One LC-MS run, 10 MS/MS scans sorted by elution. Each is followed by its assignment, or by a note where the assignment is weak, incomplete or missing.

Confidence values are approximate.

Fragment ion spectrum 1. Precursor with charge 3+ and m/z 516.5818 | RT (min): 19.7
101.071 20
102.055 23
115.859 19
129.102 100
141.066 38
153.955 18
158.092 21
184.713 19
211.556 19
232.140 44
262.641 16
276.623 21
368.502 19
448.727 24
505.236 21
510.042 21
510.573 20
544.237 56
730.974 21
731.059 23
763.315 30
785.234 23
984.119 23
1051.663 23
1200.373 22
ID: EREELKEEGTDGR (85%) / something unlisted (15%)
Modifications: none | Mass error: +0.8 ppm | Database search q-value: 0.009
Fragment annotation:
544.237	b4
232.140	y2
763.315	y7
448.727	b7-18(2+)
102.055	a1
158.092	y1-17
505.236	y5
510.573	precursor-18(3+)

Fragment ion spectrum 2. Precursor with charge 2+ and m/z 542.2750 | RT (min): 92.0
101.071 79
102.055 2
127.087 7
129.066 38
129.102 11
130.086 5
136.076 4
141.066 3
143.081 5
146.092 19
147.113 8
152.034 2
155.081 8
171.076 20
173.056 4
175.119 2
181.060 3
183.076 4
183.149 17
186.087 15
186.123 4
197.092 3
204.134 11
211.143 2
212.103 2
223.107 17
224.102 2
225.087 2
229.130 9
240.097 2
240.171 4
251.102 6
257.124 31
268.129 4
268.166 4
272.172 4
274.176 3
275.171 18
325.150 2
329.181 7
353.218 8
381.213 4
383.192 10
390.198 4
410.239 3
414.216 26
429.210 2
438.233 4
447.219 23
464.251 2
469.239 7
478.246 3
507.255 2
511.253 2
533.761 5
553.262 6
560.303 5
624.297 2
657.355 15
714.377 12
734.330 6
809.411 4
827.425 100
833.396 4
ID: unassigned

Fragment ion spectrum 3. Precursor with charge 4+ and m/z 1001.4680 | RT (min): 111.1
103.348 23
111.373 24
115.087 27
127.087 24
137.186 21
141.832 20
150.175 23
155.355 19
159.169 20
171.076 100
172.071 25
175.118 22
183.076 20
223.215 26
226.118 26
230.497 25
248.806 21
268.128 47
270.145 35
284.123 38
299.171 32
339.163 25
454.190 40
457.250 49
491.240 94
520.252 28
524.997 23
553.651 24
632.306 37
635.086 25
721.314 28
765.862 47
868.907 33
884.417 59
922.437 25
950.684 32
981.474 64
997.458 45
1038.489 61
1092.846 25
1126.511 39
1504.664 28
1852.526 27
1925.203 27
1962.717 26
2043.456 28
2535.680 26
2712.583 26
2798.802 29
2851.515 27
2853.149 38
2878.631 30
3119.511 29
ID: unidentified

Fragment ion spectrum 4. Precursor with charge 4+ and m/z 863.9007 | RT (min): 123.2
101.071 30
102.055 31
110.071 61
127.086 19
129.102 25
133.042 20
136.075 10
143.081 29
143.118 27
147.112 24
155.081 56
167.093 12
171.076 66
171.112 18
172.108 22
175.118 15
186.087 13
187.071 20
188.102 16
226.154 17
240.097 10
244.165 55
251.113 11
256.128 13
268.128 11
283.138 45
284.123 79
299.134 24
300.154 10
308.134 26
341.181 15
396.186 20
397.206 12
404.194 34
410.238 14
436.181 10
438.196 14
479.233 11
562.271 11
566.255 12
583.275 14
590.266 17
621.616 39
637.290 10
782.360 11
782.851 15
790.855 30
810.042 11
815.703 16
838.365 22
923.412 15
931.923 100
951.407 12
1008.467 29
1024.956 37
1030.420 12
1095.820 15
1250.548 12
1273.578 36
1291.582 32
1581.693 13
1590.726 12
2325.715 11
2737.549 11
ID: unidentified

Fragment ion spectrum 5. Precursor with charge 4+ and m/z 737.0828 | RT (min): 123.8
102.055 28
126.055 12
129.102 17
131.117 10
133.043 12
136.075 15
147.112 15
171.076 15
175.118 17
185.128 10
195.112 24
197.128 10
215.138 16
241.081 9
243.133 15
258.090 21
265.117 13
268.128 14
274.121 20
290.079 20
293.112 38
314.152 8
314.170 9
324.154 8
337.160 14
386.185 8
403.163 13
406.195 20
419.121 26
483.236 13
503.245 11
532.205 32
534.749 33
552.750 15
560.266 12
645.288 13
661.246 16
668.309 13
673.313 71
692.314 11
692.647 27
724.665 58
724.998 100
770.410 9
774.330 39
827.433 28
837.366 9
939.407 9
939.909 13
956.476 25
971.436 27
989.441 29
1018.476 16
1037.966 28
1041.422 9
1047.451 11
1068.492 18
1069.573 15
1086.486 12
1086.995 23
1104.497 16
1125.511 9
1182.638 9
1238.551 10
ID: none found

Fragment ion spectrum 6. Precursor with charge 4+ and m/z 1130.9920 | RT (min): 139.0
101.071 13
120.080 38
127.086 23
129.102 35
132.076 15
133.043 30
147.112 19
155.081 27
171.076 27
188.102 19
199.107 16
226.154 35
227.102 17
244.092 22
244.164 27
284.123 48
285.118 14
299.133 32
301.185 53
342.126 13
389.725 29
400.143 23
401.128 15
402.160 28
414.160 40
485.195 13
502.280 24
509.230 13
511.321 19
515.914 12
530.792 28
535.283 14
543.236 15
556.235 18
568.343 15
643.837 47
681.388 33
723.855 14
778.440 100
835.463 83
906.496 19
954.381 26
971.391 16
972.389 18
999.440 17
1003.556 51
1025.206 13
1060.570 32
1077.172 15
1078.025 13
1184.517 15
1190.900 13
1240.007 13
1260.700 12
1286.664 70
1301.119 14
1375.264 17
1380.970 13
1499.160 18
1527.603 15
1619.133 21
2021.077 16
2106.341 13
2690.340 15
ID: unassigned

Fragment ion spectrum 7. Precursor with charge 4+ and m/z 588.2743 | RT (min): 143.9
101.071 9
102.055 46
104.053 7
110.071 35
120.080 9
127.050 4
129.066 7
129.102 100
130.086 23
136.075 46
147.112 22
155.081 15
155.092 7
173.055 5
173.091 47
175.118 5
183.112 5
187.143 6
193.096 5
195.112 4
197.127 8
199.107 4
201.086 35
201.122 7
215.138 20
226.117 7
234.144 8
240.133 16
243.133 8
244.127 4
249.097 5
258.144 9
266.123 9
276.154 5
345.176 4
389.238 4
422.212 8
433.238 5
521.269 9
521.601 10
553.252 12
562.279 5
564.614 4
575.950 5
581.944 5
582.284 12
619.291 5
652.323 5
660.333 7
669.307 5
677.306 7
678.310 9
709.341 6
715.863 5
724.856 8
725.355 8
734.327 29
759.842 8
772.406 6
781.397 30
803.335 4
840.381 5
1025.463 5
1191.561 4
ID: none found

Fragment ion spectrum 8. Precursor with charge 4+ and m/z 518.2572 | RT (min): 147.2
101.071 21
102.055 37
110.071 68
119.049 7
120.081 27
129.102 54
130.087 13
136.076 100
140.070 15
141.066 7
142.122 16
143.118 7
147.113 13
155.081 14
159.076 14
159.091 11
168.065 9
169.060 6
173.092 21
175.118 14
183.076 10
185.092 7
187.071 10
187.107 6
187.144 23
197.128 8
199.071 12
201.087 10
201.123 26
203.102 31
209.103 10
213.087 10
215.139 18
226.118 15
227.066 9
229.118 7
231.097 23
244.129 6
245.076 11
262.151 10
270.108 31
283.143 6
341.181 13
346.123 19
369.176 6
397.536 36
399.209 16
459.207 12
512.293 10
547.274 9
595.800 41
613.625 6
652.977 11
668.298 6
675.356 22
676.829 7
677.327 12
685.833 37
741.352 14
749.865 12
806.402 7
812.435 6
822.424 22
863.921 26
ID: no confident match

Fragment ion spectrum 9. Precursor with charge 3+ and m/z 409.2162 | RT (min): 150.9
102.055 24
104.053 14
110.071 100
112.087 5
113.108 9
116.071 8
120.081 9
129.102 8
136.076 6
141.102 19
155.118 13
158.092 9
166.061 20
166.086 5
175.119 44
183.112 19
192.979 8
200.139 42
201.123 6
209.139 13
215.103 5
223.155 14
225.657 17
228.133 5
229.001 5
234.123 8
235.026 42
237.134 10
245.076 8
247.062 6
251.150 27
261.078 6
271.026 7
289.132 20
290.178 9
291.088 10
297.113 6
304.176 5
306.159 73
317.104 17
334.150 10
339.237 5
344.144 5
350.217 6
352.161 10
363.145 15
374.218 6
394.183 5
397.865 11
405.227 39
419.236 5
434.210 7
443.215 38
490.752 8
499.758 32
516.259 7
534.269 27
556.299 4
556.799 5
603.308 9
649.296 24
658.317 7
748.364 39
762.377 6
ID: unknown

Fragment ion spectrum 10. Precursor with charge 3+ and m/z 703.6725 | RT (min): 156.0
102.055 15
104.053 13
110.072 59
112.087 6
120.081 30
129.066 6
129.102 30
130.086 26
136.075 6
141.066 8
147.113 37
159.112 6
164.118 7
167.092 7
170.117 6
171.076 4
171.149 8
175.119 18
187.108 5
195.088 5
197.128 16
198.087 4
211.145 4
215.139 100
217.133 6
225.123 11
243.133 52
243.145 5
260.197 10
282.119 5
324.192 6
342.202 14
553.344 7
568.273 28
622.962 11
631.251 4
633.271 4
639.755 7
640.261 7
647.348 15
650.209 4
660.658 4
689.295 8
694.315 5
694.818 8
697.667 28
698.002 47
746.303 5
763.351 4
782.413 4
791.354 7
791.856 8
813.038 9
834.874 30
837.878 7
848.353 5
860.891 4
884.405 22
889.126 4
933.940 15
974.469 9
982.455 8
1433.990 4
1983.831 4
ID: ELVVSGHHDEREEGGSMIK (99%)
Modifications: none | Mass error: +0.0 ppm | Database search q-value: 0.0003
Fragment annotation:
215.139	a2
110.072	H immonium
243.133	b2
698.002	precursor-17(3+)
147.113	y1
129.102	y1-18
834.874	y15(2+)
568.273	y10(2+)
697.667	precursor-18(3+)
130.086	y1-17
884.405	y16(2+)
102.055	a1
933.940	y17(2+)
342.202	b3
104.053	M immonium
622.962	y17(3+)
225.123	b2-18
260.197	y2
974.469	b9
694.818	y12(2+) 13C
791.856	y14(2+) 13C
167.092	internal GH-28
791.354	y14(2+)
159.112	internal VS-28
324.192	b3-18
112.087	R-17 immonium
694.315	y12(2+)
195.088	internal GH
187.108	internal VS
282.119	internal SGH
660.658	y18(3+)

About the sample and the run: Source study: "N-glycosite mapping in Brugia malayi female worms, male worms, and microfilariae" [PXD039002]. Source organism: Brugia malayi. Experimental condition: material: whole worms; time: adult male; treatment: PNGase F deglycosylation in 18O water; extract: total tryptic peptides (no enrichment). Cleavage enzyme: trypsin. Tandem mass spectra were obtained on Q Exactive.